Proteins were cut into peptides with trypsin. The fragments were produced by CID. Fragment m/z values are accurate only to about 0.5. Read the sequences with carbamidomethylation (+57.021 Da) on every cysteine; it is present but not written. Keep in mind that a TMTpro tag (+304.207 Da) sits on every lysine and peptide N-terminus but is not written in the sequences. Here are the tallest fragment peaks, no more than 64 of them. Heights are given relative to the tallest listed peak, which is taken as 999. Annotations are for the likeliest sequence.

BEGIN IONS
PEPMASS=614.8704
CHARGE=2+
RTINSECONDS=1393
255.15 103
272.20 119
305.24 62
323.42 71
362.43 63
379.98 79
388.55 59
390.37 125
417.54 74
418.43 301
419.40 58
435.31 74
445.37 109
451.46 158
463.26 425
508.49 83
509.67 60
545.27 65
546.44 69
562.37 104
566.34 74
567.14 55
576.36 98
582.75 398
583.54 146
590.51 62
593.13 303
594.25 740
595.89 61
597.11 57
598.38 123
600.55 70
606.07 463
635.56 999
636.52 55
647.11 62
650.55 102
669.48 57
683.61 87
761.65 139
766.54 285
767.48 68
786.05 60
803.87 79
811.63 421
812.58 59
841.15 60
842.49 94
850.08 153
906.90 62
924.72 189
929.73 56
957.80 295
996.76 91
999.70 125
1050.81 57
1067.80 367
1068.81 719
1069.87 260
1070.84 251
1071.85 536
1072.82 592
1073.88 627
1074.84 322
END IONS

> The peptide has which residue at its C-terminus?
R, that is, arginine.

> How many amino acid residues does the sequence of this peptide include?
It contains 9 residues.

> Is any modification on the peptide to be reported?
Modifications to report: none.

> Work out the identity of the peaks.
  272.20 y2 +PR
  683.61 y7
  811.63 y8 +Q
  418.43 b1 +L
  546.44 b2 +Q
  761.65 b5 +TGG
  957.80 b7 +PV
  451.46 y4-NH3
  508.49 y5-NH3
  390.37 a1
  929.73 a7
  606.07 precursor-H2O 2+
  419.40 b1 isotope
  812.58 y8 isotope

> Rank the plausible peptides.
LQTGGPVPR
Assignment confidence: fairly high

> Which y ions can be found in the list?
y2, y7 and y8.